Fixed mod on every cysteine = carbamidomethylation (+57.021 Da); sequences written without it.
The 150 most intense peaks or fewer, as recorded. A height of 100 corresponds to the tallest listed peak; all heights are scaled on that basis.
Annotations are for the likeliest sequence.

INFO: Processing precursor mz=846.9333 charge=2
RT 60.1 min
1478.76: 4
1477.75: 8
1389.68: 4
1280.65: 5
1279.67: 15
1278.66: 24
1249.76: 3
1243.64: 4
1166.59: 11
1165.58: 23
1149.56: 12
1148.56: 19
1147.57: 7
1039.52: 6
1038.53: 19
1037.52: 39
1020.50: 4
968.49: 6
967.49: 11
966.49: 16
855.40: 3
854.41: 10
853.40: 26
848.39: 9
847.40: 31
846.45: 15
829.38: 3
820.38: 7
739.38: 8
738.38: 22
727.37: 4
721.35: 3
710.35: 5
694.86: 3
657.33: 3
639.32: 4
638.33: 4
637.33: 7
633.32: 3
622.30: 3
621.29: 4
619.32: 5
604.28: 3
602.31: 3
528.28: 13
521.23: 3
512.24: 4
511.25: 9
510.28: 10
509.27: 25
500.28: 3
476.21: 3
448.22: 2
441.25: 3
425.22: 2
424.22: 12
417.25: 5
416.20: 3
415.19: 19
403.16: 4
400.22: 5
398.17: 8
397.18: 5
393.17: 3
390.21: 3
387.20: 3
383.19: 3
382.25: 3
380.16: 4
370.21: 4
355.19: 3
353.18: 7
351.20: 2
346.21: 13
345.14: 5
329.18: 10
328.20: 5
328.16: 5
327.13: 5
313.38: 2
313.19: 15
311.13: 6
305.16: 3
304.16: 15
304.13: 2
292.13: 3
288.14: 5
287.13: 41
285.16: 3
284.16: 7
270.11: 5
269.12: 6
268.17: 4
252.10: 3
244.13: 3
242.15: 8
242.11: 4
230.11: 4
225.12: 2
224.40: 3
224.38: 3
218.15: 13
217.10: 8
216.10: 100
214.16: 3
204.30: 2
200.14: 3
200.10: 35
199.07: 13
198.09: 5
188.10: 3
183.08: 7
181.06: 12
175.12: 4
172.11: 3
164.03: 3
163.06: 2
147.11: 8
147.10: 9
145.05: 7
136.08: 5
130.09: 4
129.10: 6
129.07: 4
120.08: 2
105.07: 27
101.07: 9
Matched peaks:
147.11 → y1
218.15 → y2
346.21 → y3
509.27 → y4
637.33 → y5
738.38 → y6
853.40 → y7
966.49 → y8
1037.52 → y9
1165.58 → y10
1278.66 → y11
1477.75 → y13
216.10 → b2
287.13 → b3
415.19 → b4
528.28 → b5
727.37 → b7
129.10 → y1-H2O
130.09 → y1-NH3
200.14 → y2-H2O
328.20 → y3-H2O
329.18 → y3-NH3
721.35 → y6-NH3
1020.50 → y9-NH3
1147.57 → y10-H2O
1148.56 → y10-NH3
694.86 → y12-H2O(2+)
198.09 → b2-H2O
199.07 → b2-NH3
269.12 → b3-H2O
270.11 → b3-NH3
397.18 → b4-H2O
398.17 → b4-NH3
511.25 → b5-NH3
710.35 → b7-NH3
188.10 → a2
387.20 → a4
500.28 → a5
172.11 → int(QA-CO)
200.10 → int(QA)
214.16 → int(QL-CO)
230.11 → int(TQ)
242.15 → int(QL)
292.13 → int(QY)
313.19 → int(AQL)
327.13 → int(DTQ-H2O)
328.16 → int(QAQ)
345.14 → int(DTQ)
370.21 → int(QLQ)
393.17 → int(TQY)
441.25 → int(QAQL)
521.23 → int(TQYQ)
101.07 → Q immonium
136.08 → Y immonium
217.10 → b2 isotope
288.14 → b3 isotope
510.28 → y4 isotope
638.33 → y5 isotope
739.38 → y6 isotope
854.41 → y7 isotope
1038.53 → y9 isotope
1039.52 → y9 2nd isotope
1149.56 → y10-NH3 isotope
1166.59 → y10 isotope
1279.67 → y11 isotope
1478.76 → y13 isotope
Putative peptide: SQAQLQALDTQYQAK (confident, 99%)
PTMs: none
Formula: C72H117N21O26
Calculated mass: 1691.8479 Da
Mass error: +2.5 ppm
Intensity explained: 70%
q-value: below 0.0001
Protein match: Uncharacterized protein (CHLRE_04g217914v5, A0A2K3DTF4)
Location: 731-745
Measured neutral mass: 1691.852 Da

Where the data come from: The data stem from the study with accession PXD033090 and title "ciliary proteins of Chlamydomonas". The material is from Chlamydomonas reinhardtii. The study asks how different transition zone proteins control the protein composition of cilia in Chlamydomonas reinhardtii. Cilia were isolated from wild type and three transition zone mutants (tctn1, cep290, nphp4) and profiled by label-free proteomics. Sample conditions: strain: 21gr (CC-1690, mt+); genotype: wild type; material: cilia. Protease for the digest: trypsin. MS/MS on Q Exactive HF, fragmentation by HCD.